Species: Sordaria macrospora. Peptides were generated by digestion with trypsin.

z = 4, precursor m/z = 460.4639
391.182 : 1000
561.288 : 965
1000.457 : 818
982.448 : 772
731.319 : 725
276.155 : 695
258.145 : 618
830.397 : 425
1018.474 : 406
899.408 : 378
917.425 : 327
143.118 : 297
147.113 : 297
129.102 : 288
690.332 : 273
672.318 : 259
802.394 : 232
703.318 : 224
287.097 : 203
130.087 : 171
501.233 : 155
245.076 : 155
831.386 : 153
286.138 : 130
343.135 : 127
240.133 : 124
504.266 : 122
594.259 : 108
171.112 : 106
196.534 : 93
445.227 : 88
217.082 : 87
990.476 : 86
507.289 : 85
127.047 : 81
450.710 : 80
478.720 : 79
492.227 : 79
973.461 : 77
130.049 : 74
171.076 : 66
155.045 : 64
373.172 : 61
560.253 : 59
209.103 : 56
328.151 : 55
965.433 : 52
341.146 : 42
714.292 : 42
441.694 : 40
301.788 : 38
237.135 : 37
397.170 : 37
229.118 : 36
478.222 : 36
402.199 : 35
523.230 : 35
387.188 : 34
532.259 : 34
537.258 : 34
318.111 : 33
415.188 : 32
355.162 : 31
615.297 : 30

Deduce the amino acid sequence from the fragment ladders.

The precursor at m/z 460.4639, charge 4+, has a neutral mass of 1837.826 Da.

y ions, from the C-terminus, starting at water plus a proton (19.018):
y1 147.113: +128.095 = K
y2 276.155: +129.042 = E
y3 391.182: +115.027 = D
y4 504.266: +113.084 = L/I
y5 561.288: +57.022 = G
y6 690.332: +129.044 = E
MH+ - last y ion: 1148.50 = a gap (residues unknown)

For the b series, read from the N-terminus and start from a proton (1.007):
b ion 287.097: +286.090 = a gap (residues unknown)
b ion 523.230: +236.133 = possibly H + V
b ion 594.259: +71.029 = A
b ion 731.319: +137.060 = H
b ion 830.397: +99.078 = V
b ion 917.425: +87.028 = S
b ion 1018.474: +101.049 = T

Between the cleavages of b 1018.474 and y 690.332, by the precursor mass: 131.04 = M

Combined: [286.090][236.133]AHVSTMEGLDEK. These steps give only the mass of each gap. Read L as L or I.

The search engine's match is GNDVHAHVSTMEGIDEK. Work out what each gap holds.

GND accounts for the 286.090 gap (calc. 286.091).
VH accounts for the 236.133 gap (calc. 236.127).
The peptide's calculated mass is 1837.826 Da.

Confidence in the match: firm
Annotation: 129.10 y1-H2O; 130.09 y1-NH3; 143.12 internal GI-CO; 147.11 y1; 155.05 b2-NH3; 171.11 internal GI; 209.10 internal HA; 217.08 internal DE-CO; 229.12 internal ID; 237.14 internal VH; 245.08 internal DE; 258.15 y2-H2O; 276.16 y2; 286.14 internal GID; 287.10 b3; 318.11 internal MEG; 373.17 y3-H2O; 391.18 y3; 445.23 internal VHAH; 450.71 b9-NH3(2+); 501.23 b10-NH3(2+); 504.27 y4; 523.23 b5; 561.29 y5; 594.26 b6; 672.32 y6-H2O; 690.33 y6; 714.29 b7-NH3; 731.32 b7; 802.39 a8; 830.40 b8; 899.41 b9-H2O; 917.43 b9; 990.48 a10; 1000.46 b10-H2O; 1018.47 b10